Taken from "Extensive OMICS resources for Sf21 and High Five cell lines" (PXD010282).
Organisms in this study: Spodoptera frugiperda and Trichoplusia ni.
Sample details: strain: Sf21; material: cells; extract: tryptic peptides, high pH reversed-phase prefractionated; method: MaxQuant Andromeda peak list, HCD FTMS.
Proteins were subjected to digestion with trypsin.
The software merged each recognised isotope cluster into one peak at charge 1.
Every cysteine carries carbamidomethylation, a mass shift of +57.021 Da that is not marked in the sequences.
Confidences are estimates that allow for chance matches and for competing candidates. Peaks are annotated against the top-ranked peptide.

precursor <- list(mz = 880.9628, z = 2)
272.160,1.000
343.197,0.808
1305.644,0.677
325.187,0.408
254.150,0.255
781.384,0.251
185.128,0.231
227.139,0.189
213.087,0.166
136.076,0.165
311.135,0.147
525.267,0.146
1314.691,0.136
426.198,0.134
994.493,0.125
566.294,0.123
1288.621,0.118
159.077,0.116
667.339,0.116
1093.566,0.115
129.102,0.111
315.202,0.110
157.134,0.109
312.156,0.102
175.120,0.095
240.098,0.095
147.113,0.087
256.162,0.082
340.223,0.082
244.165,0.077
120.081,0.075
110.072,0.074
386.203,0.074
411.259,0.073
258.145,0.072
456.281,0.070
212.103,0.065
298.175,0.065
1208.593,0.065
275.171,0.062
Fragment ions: 147.113 is y1, 275.171 is y2, 566.294 is y4, 667.339 is y5, 781.384 is y6, 994.493 is y8, 1093.566 is y9, 1208.593 is y10, 1305.644 is y11, 159.077 is b2, 272.160 is b3, 343.197 is b4, 456.281 is b5, 129.102 is y1-H2O, 258.145 is y2-NH3, 386.203 is y3-NH3, 1288.621 is y11-NH3, 254.150 is b3-H2O, 325.187 is b4-H2O, 244.165 is a3, 315.202 is a4, 157.134 is int. AI-CO, 185.128 is int. AI, 213.087 is int. PD, 312.156 is int. PDV, 426.198 is int. PDVN, 525.267 is int. PDVNV, 136.076 is Imm-Y
Proposed peptides: {"SAIALPDVNVNTYQQK": 0.99}
Mods: none
Monoisotopic mass: 1759.9105 Da
Error: +0.3 ppm
Intensity explained: 83%
Cleavages seen: 12 of 15
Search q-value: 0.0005
Source protein: Uncharacterized protein LOC118267784 isoform X1 (LOC118267784, A0A9R0D2H3)
Residues: 185-200
Organism: Spodoptera frugiperda
Precursor neutral mass: 1759.911 Da